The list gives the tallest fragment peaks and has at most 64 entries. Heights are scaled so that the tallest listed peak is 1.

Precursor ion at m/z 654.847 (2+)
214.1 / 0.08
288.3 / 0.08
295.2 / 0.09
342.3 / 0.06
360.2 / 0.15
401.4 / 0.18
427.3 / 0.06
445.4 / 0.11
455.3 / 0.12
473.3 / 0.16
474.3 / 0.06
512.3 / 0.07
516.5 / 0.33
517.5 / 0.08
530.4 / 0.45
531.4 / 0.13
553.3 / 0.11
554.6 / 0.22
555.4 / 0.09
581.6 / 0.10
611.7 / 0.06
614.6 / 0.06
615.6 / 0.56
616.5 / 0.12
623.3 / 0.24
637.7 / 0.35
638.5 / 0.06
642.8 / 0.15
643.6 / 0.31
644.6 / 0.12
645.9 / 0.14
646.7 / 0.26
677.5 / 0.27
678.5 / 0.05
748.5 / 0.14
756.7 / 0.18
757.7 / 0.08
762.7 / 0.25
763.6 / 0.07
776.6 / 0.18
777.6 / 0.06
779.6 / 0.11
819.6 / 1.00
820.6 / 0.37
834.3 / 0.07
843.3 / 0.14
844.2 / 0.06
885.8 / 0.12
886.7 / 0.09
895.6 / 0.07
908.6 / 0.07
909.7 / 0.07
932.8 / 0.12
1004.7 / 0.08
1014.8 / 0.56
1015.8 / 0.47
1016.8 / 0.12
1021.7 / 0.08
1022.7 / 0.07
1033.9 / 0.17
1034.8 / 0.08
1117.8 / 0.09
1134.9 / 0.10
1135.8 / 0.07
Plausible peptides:
1. FM(ox)EELLELIR | very strong, 99%
Elemental formula: C59H97N13O18S
Calculated mass: 1307.6795 Da
Share of listed intensity explained: 31%
Backbone bonds with an ion: 9 of 9
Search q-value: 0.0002
Order taken from the database: none
Assignments: 288.3 is y2, 401.4 is y3, 530.4 is y4, 643.6 is y5, 756.7 is y6, 885.8 is y7, 1014.8 is y8, 581.6 is y9^2, 295.2 is b2, 553.3 is b4, 779.6 is b6, 908.6 is b7, 1021.7 is b8, 1134.9 is b9, 512.3 is y4-H2O, 645.9 is p-H2O^2, 531.4 is y4+i, 644.6 is y5+i, 757.7 is y6+i, 886.7 is y7+i, 1135.8 is b9+i

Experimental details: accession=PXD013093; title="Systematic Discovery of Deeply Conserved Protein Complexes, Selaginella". In terms of species, the sample is from Selaginella moellendorffii. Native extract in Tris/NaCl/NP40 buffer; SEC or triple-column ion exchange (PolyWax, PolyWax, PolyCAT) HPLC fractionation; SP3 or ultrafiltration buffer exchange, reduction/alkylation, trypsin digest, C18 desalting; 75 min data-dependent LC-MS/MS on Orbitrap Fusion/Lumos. Sample details: run type: fraction series; material: green tissue; extract: native protein extract, size exclusion chromatography; fraction: SEC fraction 04. Protease: trypsin. Source instrument: Orbitrap Fusion Lumos. Fragment m/z values are accurate only to about 0.5.